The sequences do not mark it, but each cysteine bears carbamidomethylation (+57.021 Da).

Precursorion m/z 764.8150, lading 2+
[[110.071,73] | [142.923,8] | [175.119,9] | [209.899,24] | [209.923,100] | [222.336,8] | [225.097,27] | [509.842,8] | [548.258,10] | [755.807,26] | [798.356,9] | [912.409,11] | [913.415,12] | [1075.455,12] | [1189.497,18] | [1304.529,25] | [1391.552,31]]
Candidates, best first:
1) HSN[Deamidated]NYNYSNMQR (0.85)
2) HSNN[Deamidated]YNYSNMQR (0.10)
Modified residues: deamidation on N3
Chemical formula: C62H89N21O23S
Calculated monoisotopic mass: 1527.6161 Da
Share of listed intensity explained: 64%
Residues whose order the peaks leave open: Y7-S8, N9-Q11
Identified fragments for the leading candidate:
[[110.071,73] "imm. H" | [142.923,8] "unassigned" | [175.119,9] "y(1)" | [209.899,24] "unassigned" | [209.923,100] "unassigned" | [222.336,8] "unassigned" | [225.097,27] "b(2)" | [509.842,8] "unassigned" | [548.258,10] "y(4)" | [755.807,26] "parent-18^2+" | [798.356,9] "y(6)" | [912.409,11] "y(7)" | [913.415,12] "y(7) M+1" | [1075.455,12] "y(8)" | [1189.497,18] "y(9)" | [1304.529,25] "y(10)" | [1391.552,31] "y(11)"]

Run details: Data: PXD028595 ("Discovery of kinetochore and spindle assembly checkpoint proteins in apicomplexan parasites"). This sample is of Plasmodium berghei anka origin. On-bead reduction (DTE), alkylation (iodoacetamide) and overnight trypsin digestion in urea/ammonium bicarbonate, C18 desalting; nanoLC (Easy nLC 1000, 25 cm C18, 90 min) on Q Exactive HF, data-dependent HCD top 20. Sample details: strain: ANKA; extract: immunoprecipitation (on-bead digest). Measured on Q Exactive HF.